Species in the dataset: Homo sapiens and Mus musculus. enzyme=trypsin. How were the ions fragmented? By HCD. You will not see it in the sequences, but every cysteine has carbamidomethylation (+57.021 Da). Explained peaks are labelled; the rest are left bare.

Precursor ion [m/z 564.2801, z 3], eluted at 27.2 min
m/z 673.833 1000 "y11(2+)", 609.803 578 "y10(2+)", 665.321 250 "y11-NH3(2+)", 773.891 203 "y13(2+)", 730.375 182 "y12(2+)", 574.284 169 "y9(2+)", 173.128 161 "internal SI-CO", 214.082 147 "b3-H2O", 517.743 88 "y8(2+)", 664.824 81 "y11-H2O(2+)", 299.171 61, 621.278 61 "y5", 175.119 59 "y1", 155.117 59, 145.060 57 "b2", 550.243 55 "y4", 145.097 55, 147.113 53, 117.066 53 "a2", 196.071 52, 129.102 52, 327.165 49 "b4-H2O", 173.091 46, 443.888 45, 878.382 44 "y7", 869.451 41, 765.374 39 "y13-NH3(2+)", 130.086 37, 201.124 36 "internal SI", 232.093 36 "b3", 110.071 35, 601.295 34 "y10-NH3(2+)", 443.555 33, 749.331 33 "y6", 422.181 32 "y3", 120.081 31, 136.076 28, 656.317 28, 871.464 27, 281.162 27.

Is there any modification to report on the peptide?
No, there is none to report.

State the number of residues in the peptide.
It contains 15 residues.

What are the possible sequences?
GSSIQALREQAQSCR [confident]

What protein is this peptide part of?
Spectrin alpha chain, non-erythrocytic 1 (SPTAN1, Q13813, Homo sapiens), residues 943 to 957; the same sequence is also encoded elsewhere (other genes: 1).